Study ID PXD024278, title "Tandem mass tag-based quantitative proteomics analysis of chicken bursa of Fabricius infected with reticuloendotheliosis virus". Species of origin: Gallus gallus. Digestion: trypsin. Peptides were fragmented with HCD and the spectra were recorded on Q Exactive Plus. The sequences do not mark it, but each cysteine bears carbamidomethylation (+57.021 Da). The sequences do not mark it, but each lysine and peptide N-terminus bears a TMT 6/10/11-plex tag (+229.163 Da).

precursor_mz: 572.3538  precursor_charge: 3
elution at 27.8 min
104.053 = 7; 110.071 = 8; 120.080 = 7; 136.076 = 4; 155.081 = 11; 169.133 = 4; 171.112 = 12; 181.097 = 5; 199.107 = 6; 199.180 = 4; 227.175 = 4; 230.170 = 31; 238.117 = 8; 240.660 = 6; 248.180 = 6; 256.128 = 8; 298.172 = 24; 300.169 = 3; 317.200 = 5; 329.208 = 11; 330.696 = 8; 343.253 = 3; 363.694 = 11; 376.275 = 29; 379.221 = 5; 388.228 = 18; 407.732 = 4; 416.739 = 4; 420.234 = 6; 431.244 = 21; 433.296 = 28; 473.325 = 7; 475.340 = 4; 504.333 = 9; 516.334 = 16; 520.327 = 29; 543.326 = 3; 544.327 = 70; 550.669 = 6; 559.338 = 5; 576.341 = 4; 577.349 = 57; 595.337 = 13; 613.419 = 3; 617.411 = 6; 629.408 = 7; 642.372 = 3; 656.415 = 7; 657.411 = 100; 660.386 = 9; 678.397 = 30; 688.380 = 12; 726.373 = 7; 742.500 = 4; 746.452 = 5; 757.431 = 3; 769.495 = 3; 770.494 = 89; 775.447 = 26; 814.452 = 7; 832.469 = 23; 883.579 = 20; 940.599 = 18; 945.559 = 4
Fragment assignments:
376.275 y1
433.296 y2
520.327 y3
577.349 y4
678.397 y5
775.447 y6
388.228 y6 2+
832.469 y7
416.739 y7 2+
945.559 y8
317.200 b1
431.244 b2
544.327 b3
657.411 b4
770.494 b5
883.579 b6
940.599 b7
559.338 y4-H2O
660.386 y5-H2O
330.696 y5-H2O 2+
757.431 y6-H2O
379.221 y6-H2O 2+
814.452 y7-H2O
407.732 y7-H2O 2+
516.334 a3
742.500 a5
155.081 internal GP
171.112 internal LG
181.097 internal PT-H2O
199.107 internal PT
199.180 internal IL-CO
227.175 internal IL
238.117 internal GPT-H2O
256.128 internal GPT
230.170 intact tag
Peptide call: SNILLLGPTGSGK - 99%
PTMs: only the fixed ones; Chemical formula: C71[13C]8H137N17[15N]2O22; Explained intensity: 78%; Bonds covered: 12 of 12; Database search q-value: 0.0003